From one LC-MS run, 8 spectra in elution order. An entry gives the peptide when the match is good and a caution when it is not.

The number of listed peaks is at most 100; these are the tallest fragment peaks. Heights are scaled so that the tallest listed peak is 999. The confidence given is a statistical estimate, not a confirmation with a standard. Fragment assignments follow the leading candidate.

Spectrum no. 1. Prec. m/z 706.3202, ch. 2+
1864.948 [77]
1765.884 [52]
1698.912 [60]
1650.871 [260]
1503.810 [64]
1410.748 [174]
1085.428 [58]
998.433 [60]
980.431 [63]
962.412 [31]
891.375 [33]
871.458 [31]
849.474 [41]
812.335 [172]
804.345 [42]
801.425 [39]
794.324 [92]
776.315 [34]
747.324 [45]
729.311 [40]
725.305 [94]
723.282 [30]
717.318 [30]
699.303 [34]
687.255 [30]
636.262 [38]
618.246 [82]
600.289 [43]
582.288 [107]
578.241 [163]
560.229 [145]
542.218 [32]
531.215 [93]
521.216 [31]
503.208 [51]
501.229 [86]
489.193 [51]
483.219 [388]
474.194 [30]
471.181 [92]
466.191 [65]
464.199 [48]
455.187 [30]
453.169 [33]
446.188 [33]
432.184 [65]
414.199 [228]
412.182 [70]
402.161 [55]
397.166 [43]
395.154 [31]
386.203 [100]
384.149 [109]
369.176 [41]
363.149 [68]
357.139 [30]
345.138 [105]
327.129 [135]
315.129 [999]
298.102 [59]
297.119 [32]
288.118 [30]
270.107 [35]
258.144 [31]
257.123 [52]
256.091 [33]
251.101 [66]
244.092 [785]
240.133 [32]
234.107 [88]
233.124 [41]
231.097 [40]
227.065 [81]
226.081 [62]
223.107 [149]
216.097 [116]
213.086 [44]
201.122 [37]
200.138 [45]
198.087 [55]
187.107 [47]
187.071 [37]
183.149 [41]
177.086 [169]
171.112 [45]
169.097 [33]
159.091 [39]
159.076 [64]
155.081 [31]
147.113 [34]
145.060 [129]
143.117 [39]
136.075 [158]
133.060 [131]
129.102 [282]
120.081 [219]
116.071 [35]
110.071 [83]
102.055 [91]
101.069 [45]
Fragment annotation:
ion	m/z
b3	315.129
b2	244.092
b5-H2O	483.219
b4	414.199
imm. F	120.081
y9	812.335
y2	177.086
y7	578.241
y7-H2O	560.229
internal-GS	145.060
a2	216.097
b6-H2O	582.288
y4-H2O	345.138
a4	386.203
y8	725.305
y9-H2O	794.324
imm. E	102.055
y3	234.107
b5	501.229
b2-NH3	227.065
y4	363.149
y2-H2O	159.076
y11-H2O	980.431
b2-H2O	226.081
y11	998.433
b3-NH3	298.102
y6-H2O	503.208
y5	464.199
internal-VS	187.107
internal-AV	171.112
internal-TE-H2O	213.086
b6	600.289
b4-NH3	397.166
internal-TE	231.097
internal-AV-CO	143.117
internal-EG	187.071
internal-GTE-H2O	270.107
internal-VS-H2O	169.097
y5-H2O	446.188
internal-AVS-H2O	240.133
b3-H2O	297.119
internal-AVS	258.144
y6	521.216
internal-GTE	288.118
Best hit: DQAVSVSFGGTEGSA
ID confidence: 99%

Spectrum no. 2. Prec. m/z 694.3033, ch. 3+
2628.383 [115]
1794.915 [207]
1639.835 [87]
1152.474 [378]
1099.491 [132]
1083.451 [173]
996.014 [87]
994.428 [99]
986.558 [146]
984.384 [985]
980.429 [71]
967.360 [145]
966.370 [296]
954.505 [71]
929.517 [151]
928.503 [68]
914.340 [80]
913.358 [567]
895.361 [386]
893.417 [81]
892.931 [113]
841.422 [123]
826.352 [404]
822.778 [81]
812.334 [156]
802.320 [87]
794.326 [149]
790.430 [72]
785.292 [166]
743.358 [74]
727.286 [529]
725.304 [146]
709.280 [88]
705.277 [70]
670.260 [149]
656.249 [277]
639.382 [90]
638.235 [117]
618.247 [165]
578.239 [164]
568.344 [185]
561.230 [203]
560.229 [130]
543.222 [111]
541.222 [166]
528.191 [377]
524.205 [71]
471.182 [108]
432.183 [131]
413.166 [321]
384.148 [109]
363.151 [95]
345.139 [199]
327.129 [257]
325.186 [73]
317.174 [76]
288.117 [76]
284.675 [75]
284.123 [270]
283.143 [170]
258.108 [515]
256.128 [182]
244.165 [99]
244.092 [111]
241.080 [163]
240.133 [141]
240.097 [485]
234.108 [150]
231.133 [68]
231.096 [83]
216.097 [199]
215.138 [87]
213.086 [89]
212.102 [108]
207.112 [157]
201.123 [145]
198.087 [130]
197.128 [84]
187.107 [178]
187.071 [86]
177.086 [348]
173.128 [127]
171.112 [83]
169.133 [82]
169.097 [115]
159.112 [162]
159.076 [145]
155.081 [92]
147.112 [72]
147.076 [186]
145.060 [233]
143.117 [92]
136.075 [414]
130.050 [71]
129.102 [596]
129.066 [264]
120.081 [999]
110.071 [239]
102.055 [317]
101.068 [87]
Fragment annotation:
ion	m/z
imm. F	120.081
b9	984.384
b8	913.358
b2	258.108
b2-H2O	240.097
b11-H2O	1152.474
internal-PGEED	528.191
y2	177.086
internal-PGEE	413.166
a1	102.055
b9-H2O	966.370
internal-PGEEDQ	656.249
internal-PGE	284.123
internal-GS	145.060
y4-H2O	345.139
y3-H2O	216.097
internal-VS	187.107
b10	1083.451
b5	541.222
b7	785.292
y7	578.239
b2-NH3	241.080
internal-VS-CO	159.112
y9	812.334
y3	234.108
b6	670.260
y9-H2O	794.326
y8	725.304
y2-H2O	159.076
b9-NH3	967.360
y7-H2O	560.229
internal-VS-H2O	169.097
internal-DQ	244.092
y4	363.151
internal-PG	155.081
internal-AV-CO	143.117
internal-TE-H2O	213.086
internal-GE	187.071
internal-AV	171.112
internal-TE	231.096
internal-GTE	288.117
b5-NH3	524.205
y11-H2O	980.429
Best hit: EQPGEEDQAVSVSFGGTEGSA
ID confidence: 99%

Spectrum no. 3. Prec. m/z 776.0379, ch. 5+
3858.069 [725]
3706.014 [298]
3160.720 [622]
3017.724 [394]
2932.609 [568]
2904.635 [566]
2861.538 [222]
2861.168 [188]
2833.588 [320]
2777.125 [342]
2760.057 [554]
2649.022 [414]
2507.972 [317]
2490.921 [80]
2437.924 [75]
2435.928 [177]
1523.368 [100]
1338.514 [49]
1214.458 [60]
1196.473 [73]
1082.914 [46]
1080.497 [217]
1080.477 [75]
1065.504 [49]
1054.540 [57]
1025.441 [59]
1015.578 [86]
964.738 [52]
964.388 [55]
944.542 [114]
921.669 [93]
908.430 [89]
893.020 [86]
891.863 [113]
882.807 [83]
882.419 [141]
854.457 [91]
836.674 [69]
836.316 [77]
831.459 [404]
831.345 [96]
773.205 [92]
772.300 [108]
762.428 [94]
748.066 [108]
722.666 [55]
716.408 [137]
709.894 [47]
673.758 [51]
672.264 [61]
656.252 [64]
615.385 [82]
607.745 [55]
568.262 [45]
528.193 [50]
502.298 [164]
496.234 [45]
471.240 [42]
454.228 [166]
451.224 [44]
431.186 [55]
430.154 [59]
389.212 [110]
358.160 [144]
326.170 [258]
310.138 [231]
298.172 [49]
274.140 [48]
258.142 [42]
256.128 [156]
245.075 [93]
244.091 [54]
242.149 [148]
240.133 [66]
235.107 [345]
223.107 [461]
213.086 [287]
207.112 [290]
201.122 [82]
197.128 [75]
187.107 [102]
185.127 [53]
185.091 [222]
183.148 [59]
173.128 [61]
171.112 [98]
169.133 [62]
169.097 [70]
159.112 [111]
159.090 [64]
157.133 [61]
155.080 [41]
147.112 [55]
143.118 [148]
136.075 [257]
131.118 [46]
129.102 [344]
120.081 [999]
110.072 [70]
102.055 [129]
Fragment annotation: no assignments
Best hit: unassigned

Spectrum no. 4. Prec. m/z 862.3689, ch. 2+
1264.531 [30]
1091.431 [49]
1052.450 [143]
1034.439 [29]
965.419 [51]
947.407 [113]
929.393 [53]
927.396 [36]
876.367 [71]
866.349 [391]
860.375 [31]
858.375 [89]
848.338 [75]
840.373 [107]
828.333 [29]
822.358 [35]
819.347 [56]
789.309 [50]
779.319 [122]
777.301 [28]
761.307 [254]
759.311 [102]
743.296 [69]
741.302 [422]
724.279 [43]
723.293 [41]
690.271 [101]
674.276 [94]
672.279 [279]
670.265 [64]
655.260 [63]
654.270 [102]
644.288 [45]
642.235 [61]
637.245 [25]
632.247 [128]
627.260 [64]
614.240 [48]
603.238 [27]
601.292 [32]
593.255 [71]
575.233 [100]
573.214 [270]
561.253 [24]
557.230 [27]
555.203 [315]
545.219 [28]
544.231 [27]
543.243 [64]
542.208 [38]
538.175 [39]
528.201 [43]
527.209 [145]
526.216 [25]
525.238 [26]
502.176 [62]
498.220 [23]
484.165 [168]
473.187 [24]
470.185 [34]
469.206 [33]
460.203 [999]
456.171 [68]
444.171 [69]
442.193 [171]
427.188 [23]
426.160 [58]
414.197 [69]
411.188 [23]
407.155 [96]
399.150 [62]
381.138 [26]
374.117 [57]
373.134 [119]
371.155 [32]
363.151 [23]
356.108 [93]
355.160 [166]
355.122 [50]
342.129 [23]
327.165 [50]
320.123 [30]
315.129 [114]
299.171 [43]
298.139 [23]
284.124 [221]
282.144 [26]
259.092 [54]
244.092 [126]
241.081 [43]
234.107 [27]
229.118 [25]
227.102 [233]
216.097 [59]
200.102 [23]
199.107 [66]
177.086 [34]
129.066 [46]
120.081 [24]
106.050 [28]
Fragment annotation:
ion	m/z
y5	460.203
b7-H2O	741.302
y9	866.349
b5-H2O	555.203
b6	672.279
b5	573.214
y8-H2O	761.307
internal-PE	227.102
internal-PEG	284.124
y5-H2O	442.193
b4-H2O	484.165
internal-PEGA	355.160
y11	1052.450
y7	632.247
internal-DQ	244.092
y8	779.319
internal-EDQ	373.134
internal-DQA	315.129
y10-H2O	947.407
b8-H2O	840.373
b6-H2O	654.270
b7	759.311
y6	575.233
internal-SFGD	407.155
b3-H2O	356.108
b8	858.375
y9-H2O	848.338
internal-EDQA	444.171
internal-DQAV	414.197
internal-PE-CO	199.107
b6-NH3	655.260
internal-GDPE	399.150
b4	502.176
y3-H2O	216.097
b3	374.117
b2	259.092
y10	965.419
internal-EDQ-H2O	355.122
y7-H2O	614.240
internal-GA	129.066
a6	644.288
b2-H2O	241.081
internal-QAV	299.171
b9-H2O	927.396
y2	177.086
b12	1264.531
internal-FGD	320.123
y11-H2O	1034.439
a5	545.219
y1	106.050
y3	234.107
imm. F	120.081
internal-DPE	342.129
internal-QA	200.102
y4	363.151
Best hit: EEDQAVSVSFGDPEGAS
ID confidence: 85%
Lower-ranked matches: EEDQAVSVSFGDPEGSA 15%
More than one sequence is compatible with the scan.

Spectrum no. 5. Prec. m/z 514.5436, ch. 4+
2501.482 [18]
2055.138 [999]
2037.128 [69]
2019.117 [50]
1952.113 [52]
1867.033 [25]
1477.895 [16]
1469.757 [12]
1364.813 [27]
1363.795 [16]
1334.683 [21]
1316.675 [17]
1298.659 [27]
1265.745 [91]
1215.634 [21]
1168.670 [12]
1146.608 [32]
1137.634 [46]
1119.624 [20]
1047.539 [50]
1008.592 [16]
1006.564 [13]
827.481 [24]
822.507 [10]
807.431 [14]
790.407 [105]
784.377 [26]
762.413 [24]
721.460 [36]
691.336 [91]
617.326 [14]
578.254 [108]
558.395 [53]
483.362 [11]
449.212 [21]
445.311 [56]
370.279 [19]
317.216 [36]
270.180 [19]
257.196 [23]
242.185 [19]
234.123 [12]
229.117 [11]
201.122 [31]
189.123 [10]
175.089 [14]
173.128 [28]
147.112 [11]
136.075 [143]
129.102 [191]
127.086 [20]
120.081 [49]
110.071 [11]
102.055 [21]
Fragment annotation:
ion	m/z
p	2055.138
imm. Y	136.075
b4	578.254
b6	790.407
b5	691.336
y11	1265.745
y4	445.311
y5	558.395
b8	1047.539
y10	1137.634
y3	317.216
y6	721.460
b9	1146.608
y12	1364.813
b15	1867.033
a6	762.413
b11	1334.683
b10-H2O	1215.634
imm. E	102.055
b3	449.212
y10-H2O	1119.624
internal-IKK	370.279
b11-H2O	1316.675
y9	1008.592
y13	1477.895
b10^2	617.326
internal-IKKI	483.362
y2	189.123
y7	822.507
Best hit: RYEEIVKEVSTYIKKIG
ID confidence: 99%

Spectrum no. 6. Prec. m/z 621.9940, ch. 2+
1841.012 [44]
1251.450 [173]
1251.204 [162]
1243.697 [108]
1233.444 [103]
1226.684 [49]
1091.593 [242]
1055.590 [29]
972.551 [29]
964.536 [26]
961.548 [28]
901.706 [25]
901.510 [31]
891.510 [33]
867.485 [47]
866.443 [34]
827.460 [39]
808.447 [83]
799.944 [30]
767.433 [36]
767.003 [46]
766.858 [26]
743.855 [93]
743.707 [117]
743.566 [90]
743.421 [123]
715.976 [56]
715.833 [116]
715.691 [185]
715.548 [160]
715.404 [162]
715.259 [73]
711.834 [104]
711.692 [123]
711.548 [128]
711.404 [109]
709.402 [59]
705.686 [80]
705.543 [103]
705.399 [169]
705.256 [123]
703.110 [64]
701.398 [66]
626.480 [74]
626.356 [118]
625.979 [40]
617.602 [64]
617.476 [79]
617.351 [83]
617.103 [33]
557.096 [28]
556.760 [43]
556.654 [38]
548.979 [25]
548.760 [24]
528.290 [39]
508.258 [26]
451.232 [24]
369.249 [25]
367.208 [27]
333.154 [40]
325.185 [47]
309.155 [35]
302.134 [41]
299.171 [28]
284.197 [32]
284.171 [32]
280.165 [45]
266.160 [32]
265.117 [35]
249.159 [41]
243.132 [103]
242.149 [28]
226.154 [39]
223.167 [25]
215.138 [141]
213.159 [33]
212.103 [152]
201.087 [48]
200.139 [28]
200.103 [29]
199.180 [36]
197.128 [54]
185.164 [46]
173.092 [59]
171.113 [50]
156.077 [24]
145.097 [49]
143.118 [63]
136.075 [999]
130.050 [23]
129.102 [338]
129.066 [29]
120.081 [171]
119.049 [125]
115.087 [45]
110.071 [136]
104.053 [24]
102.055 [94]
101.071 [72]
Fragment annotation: no assignments
Best hit: unassigned

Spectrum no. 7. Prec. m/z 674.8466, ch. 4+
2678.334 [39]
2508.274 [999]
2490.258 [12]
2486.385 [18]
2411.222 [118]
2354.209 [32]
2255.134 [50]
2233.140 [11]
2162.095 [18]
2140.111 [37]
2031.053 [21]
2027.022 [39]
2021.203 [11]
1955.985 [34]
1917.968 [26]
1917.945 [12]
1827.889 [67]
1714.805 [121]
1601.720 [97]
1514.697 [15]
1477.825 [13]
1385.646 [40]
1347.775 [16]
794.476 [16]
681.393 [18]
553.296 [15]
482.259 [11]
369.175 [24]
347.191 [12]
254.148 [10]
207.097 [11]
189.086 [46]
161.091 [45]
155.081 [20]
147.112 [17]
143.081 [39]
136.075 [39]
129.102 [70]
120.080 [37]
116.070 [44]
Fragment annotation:
ion	m/z
y22	2508.274
y14	1714.805
y21	2411.222
y13	1601.720
y1-H2O	129.102
y15	1827.889
y19	2255.134
b2	189.086
a2	161.091
y11	1385.646
imm. Y	136.075
y17	2027.022
y18	2140.111
y16	1955.985
y20	2354.209
internal-PGVD	369.175
internal-PG	155.081
y1	147.112
internal-PGVDLA	553.296
y12	1514.697
y3	347.191
y22-H2O	2490.258
internal-PGVDL	482.259
internal-PGV	254.148
Best hit: STPGVDLAKILSEMRSQYEIMAEK
ID confidence: 99%

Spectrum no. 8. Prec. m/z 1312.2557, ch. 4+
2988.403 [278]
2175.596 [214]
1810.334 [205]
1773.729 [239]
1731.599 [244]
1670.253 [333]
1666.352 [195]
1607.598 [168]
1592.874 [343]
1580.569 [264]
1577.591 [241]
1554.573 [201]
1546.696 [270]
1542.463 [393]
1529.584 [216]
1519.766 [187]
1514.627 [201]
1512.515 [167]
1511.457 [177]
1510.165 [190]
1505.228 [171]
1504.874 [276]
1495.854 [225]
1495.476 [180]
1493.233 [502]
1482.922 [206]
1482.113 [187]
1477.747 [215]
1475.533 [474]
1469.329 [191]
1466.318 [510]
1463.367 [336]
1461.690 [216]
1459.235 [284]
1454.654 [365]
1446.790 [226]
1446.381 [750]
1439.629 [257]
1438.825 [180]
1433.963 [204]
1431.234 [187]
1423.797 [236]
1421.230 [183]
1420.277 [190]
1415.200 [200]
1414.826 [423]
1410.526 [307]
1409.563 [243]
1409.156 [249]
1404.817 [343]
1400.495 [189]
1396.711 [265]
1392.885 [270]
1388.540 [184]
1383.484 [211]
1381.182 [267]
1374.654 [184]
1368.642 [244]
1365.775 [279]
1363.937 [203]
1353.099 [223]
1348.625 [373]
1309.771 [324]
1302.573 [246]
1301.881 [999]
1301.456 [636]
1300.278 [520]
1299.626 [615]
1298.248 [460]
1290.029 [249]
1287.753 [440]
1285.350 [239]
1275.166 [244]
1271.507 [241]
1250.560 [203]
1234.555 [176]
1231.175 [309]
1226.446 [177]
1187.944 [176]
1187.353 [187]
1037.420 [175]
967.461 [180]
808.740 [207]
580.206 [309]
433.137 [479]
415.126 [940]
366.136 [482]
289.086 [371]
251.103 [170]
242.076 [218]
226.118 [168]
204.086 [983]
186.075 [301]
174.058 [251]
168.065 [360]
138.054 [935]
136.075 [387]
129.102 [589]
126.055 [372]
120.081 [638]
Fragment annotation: no assignments
Best hit: unassigned

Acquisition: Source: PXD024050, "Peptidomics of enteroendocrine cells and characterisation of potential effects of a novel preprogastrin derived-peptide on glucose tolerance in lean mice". The material is from Mus musculus. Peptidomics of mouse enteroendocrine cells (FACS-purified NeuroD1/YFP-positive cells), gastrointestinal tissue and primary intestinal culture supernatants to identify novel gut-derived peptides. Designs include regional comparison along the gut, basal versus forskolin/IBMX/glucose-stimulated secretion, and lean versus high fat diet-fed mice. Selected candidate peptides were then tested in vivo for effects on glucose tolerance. Undigested sample; no protease applied. The mass spectrometer used for acquisition was Q Exactive.